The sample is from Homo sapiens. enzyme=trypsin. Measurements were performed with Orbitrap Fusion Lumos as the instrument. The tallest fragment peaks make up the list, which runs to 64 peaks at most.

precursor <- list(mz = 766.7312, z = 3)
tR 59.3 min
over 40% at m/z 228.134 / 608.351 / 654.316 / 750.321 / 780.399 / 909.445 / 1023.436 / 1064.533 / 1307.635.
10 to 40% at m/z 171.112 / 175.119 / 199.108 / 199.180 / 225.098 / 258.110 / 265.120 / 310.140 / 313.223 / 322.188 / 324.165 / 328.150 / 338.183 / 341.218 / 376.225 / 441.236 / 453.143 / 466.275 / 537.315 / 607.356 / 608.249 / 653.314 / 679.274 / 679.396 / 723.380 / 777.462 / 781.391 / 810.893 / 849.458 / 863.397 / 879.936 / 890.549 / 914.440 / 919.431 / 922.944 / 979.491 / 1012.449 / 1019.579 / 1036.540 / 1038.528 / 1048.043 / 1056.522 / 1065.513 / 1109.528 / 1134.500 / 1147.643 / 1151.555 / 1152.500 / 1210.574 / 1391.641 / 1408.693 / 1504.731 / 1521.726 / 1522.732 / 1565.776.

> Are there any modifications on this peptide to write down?
None.

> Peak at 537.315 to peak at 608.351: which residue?
Gap 71.036: alanine (A), residue mass 71.037.

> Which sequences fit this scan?
AVGLISHVLEQNQEGDAAYRK
Estimated confidence: 0.99

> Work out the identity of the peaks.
{"y3": 466.275, "y4": 537.315, "y5": 608.351, "y6": 723.380, "y7": 780.399, "y8": 909.445, "y10": 1151.555, "y13": 1521.726, "y14++": 810.893, "y16++": 922.944, "y17++": 979.491, "y19++": 1064.533, "b2": 171.112, "b3": 228.134, "b4": 341.218, "b8": 777.462, "b9": 890.549, "b10": 1019.579, "b11": 1147.643, "y10-NH3": 1134.500, "y16-NH3++": 914.440, "a4": 313.223, "internal SH": 225.098, "internal EQ": 258.110, "internal SHV": 324.165, "internal ISH": 338.183, "y13 iso1": 1522.732}
Apparently also in the isolation window: AFYEC(cam)LAAC(cam)EGSR, 2+, precursor 767.33. Ions: y1 175.119, y5 608.249, y7 750.321, y8 863.397, y9 1023.436